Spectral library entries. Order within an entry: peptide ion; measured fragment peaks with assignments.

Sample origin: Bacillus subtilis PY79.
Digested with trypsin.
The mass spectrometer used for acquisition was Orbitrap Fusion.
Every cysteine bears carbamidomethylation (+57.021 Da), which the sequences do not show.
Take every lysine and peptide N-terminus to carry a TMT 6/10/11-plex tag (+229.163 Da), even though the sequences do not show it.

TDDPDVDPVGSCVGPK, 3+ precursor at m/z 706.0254
101.035,2
101.071,2
102.055,4
110.071,12
116.071,2
120.081,4
133.043,3 (C(cam) immonium)
136.076,10
155.082,2
159.113,2
169.134,9
175.119,17
176.160,4
178.237,2
185.093,2
187.072,3
188.160,3
196.069,2
197.129,3
201.087,2
207.114,2
213.087,4
230.078,5
230.170,35 (whole tag)
232.112,2
235.119,3
240.098,3
241.082,2
248.181,3
254.150,4 (int PVG)
259.268,100
277.119,2
287.081,3
297.120,2
301.115,7
315.177,3
323.171,2
330.271,2
345.197,2
361.220,13
371.167,3
372.225,2
373.277,3
376.277,29 (y1)
401.272,6
432.188,2
442.251,2
446.246,6 (b2)
447.314,5
473.330,21 (y2)
492.233,3
530.351,36 (y3)
560.398,3
561.273,39 (b3)
562.356,2
563.296,2
564.285,2
591.273,5
619.379,4
629.420,10 (y4)
643.374,2
655.298,4
659.470,2
676.400,10
697.364,3
720.342,4
747.437,3
771.435,2
773.354,35 (b5)
776.344,3
784.342,9
789.451,4 (y5)
805.324,2
820.318,2
830.299,3
847.325,4
848.403,3
859.487,2
872.423,8 (b6)
876.483,2 (y6)
912.399,4
915.491,2 (y7-18)
919.439,3
933.505,8 (y7)
936.349,2
969.441,2 (b7-18)
978.407,2
983.439,4
987.450,57 (b7)
1007.385,3
1032.364,2
1033.364,5
1050.390,3
1084.498,5 (b8)
1183.577,2 (b9)
1209.611,2
1367.602,10
1367.732,4
1393.583,13
1410.609,6
Assignment confidence: firm

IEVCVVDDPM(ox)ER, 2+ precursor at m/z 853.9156
101.071,3
110.071,2
112.087,2 (R-17 immonium)
116.071,2
153.102,1
158.092,3 (y1-17)
169.134,12
175.119,22 (y1)
176.160,4
178.233,5
181.097,3
188.160,4
197.129,5
198.088,1
213.087,2
226.118,1
230.170,37 (whole tag)
232.111,2
245.125,1
259.267,61
260.106,2
262.152,3
269.125,1
286.152,2 (y2-18)
287.136,2 (y2-17)
298.140,1
304.162,5 (y2)
310.140,2
315.260,13 (a1)
325.187,4
327.167,2
330.143,1
343.255,15 (b1)
345.166,2
359.172,1
361.183,1
370.173,3
375.236,3
376.277,3
387.163,1
389.151,1 (int EVC)
398.215,4
401.240,2
415.194,2
424.221,2
431.178,1
444.303,7 (a2)
456.221,7
466.242,2
467.226,11
472.298,31 (b2)
484.253,100 (y4-64)
488.219,1 (int EVCV)
530.240,3 (y4-18)
533.228,1
543.371,4 (a3)
545.314,3
548.251,13 (y4)
571.367,14 (b3)
575.353,15
582.254,2
599.280,7 (y5-64)
640.389,4
663.278,1 (y5)
690.380,10
703.402,8 (a4)
717.417,1
731.398,22 (b4)
731.471,1
739.457,3
802.471,5 (a5)
805.408,5
821.922,8 (p-64(2+))
830.467,13 (b5)
832.471,4
845.462,3
901.538,2 (a6)
918.492,9
929.535,7 (b6)
1016.574,1 (a7)
1033.518,7
1044.562,15 (b7)
1072.476,2 (y9-64)
1087.598,1
1119.624,1
1130.536,1
1131.555,1
1141.574,1 (b8-18)
1148.551,5
1159.589,25 (b8)
1171.549,3 (y10-64)
1231.597,2
1300.590,4 (y11-64)
1318.627,4
1413.688,1
1429.649,2
1484.709,4
1505.804,3
1556.801,4
1679.642,1
Assignment confidence: firm

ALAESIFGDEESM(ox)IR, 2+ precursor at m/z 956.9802
120.081,5 (F immonium)
136.076,8
169.134,2
175.119,19 (y1)
176.160,6
178.235,2
188.160,6
199.072,2
199.108,3
227.103,4
230.171,48 (whole tag)
241.083,2
243.146,3
245.078,2
259.093,2
259.268,100
270.109,2
271.177,6 (y2-17)
273.213,21 (a1)
288.204,7 (y2)
298.141,2
301.208,43 (b1)
311.220,2
315.178,4
317.203,2
320.125,5 (int FGD)
328.115,2
342.149,2
343.210,2
345.226,13
354.215,3
371.241,3 (y3-64)
376.277,8
383.194,2
386.298,9 (a2)
400.240,2
413.168,3
414.293,30 (b2)
423.200,3
440.227,3
449.169,2 (int FGDE)
457.335,5 (a3)
458.274,14 (y4-64)
459.315,6
464.240,6
485.330,21 (b3)
574.341,4
586.379,6 (a4)
587.317,8 (y5-64)
614.373,28 (b4)
632.364,4
660.357,7
673.410,6 (a5)
683.395,9 (b5-18)
696.360,6
698.349,3
701.405,35 (b5)
716.360,30 (y6-64)
724.356,7
731.431,7
737.405,3
759.426,7
768.482,2
780.359,2 (y6)
786.495,6 (a6)
795.429,3
796.480,7 (b6-18)
801.477,2
814.490,19 (b6)
823.425,10
831.382,2 (y7-64)
888.409,7 (y8-64)
897.453,5
900.471,2
903.473,2
916.481,3
925.485,36
933.563,2 (a7)
949.970,2
961.558,10 (b7)
1018.582,3 (b8)
1035.476,12 (y9-64)
1130.528,2
1133.606,11 (b9)
1148.561,3 (y10-64)
1149.564,4 (y10-64 iso1)
1235.593,13 (y11-64)
1262.647,5 (b10)
1322.595,3
1364.646,3 (y12-64)
1365.639,7
1391.688,3 (b11)
1435.673,6 (y13-64)
1436.676,7 (y13-64 iso1)
1548.755,3 (y14-64)
1549.758,7
1620.796,5
1674.809,5
1691.830,30
1870.930,2
Assignment confidence: firm